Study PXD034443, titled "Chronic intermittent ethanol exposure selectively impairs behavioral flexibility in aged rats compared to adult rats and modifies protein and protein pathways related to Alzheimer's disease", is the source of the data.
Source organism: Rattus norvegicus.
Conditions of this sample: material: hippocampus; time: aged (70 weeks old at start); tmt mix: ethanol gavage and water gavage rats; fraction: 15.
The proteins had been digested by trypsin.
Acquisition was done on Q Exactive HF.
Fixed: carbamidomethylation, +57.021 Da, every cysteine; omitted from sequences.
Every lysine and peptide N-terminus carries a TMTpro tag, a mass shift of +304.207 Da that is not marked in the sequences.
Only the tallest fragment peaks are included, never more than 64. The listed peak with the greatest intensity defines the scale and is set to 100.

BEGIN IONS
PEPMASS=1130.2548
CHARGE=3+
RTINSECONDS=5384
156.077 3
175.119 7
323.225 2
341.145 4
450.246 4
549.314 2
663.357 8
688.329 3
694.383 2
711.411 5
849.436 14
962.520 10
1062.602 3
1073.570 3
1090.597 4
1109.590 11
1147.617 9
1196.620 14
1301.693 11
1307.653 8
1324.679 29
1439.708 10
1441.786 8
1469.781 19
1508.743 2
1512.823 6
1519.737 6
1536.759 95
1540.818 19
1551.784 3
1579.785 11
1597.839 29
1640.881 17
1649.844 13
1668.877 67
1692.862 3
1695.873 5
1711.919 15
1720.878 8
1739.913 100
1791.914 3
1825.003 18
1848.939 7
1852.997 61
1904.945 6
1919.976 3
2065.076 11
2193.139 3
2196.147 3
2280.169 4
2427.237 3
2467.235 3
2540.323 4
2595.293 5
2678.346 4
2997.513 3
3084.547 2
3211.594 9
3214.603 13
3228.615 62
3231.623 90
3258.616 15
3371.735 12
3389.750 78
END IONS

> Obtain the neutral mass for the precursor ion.
3387.743 Da, where the mass equals 3 times (m/z − 1.00728).

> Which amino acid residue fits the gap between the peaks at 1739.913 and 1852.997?
gap=113.084; residue=leucine or isoleucine (L/I); residue mass=113.084

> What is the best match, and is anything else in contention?
- SYRPGPGAGPGPAAGAALPDQSFLWNVFQR (confidence 99%)

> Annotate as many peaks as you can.
y1 +R: 175.119
y3 +FQ: 450.246
y4 +V: 549.314
y5 +N: 663.357
y6 +W: 849.436
y8 +FL: 1109.590
y9 +S: 1196.620
y10 +Q: 1324.679
y11 +D: 1439.708
y12 +P: 1536.759
y13 +L: 1649.844
y14 +A: 1720.878
y15 +A: 1791.914
y16 +G: 1848.939
y17 +A: 1919.976
y27: 2678.346
y29 +YR: 2997.513
b3 +SYR: 711.411
b8: 1090.597
b9 +G: 1147.617
b11 +PG: 1301.693
b13 +PA: 1469.781
b14 +A: 1540.818
b15 +G: 1597.839
b16 +A: 1668.877
b17 +A: 1739.913
b18 +L: 1852.997
b20 +PD: 2065.076
b21 +Q: 2193.139
b22 +S: 2280.169
b23 +F: 2427.237
b24 +L: 2540.323
y10-NH3: 1307.653
y12-NH3: 1519.737
b3-NH3: 694.383
b8-NH3: 1073.570
a8: 1062.602
a13: 1441.786
a14: 1512.823
a16: 1640.881
a17: 1711.919
a18: 1825.003
internal-PDQ: 341.145
internal-PDQSFL: 688.329

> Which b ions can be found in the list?
b3, b8, b9, b11, b13, b14, b15, b16, b17, b18, b20, b21, b22, b23 and b24.

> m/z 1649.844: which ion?
The peak at m/z 1649.844 belongs to y13, i.e. the last 13 residues (LPDQSFLWNVFQR), charge 1+.

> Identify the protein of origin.
Programmed cell death protein 6 (Pdcd6, G3V7W1), residues 5 to 34; the same sequence is also encoded elsewhere (other genes: 1).